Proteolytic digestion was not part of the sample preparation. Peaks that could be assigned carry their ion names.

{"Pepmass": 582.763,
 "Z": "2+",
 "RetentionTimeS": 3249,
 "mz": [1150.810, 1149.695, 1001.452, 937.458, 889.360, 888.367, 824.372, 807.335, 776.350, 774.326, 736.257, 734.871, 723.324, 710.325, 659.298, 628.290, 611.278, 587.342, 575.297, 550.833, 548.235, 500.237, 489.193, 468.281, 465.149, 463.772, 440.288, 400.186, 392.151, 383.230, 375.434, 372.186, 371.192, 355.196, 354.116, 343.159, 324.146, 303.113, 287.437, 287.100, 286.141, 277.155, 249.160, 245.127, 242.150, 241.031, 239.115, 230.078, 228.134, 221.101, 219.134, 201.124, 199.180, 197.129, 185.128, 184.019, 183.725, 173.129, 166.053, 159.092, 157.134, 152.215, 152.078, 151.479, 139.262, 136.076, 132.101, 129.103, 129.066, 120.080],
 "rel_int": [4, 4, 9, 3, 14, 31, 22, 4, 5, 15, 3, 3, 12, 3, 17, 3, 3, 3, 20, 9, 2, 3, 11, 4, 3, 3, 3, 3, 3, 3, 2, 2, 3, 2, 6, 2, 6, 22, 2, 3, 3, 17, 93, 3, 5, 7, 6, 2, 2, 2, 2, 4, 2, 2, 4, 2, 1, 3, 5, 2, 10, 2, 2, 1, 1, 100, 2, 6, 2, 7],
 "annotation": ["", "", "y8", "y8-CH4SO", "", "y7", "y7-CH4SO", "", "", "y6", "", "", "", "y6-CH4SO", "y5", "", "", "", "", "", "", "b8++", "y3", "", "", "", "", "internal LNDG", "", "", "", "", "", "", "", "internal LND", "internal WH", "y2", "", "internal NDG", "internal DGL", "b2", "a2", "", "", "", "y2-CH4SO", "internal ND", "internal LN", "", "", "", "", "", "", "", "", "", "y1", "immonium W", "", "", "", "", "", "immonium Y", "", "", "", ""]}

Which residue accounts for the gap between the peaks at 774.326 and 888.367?
The gap equals 114.041 and corresponds to asparagine (N), which has a residue mass of 114.043.

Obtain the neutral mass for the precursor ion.
Neutral mass = 2 × (m/z − 1.00728) = 1163.511 Da.

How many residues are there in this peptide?
Length: 9 residues.

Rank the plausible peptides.
YLNDGLWHM[Oxidation]
P(correct): 0.99

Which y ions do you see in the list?
y1, y2, y3, y5, y6, y7 and y8.

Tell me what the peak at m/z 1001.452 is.
Ion y8 is the peak at m/z 1001.452: the last 8 residues (LNDGLWHM), charge 1+.